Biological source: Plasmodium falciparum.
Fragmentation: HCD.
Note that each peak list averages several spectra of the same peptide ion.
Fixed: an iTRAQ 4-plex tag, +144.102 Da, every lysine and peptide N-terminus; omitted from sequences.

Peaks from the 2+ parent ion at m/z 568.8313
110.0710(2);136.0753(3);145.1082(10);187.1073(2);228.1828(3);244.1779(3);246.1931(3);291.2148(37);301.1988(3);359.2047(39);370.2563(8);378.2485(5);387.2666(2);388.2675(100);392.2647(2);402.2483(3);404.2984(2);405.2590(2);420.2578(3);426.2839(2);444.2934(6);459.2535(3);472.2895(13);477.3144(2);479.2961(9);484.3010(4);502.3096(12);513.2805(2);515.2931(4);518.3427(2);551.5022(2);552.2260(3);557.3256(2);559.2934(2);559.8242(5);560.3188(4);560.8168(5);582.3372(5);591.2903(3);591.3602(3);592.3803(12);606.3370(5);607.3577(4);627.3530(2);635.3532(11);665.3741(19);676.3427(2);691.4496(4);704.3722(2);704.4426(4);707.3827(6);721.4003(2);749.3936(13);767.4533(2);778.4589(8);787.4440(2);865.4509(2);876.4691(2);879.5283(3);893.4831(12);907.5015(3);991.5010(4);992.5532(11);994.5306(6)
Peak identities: 291.21 y1; 388.27 y2; 502.31 y3; 665.37 y4; 778.46 y5; 893.48 y6; 244.18 b1; 359.20 b2; 472.29 b3; 635.35 b4; 749.39 b5; 370.26 y2-H2O; 484.30 y3-H2O; 444.29 a3; 607.36 a4; 721.40 a5; 559.82 p-H2O²⁺; 560.32 p-NH3²⁺; 136.08 immonium Y; 145.11 cleaved tag; 560.82 p-NH3²⁺+i
Rank 1: VDIYNPK, secure, 99%
Modified residues: only the fixed ones
Theoretical neutral mass: 1135.6481 Da
Explained intensity: 68%
Bond coverage: 6 of 6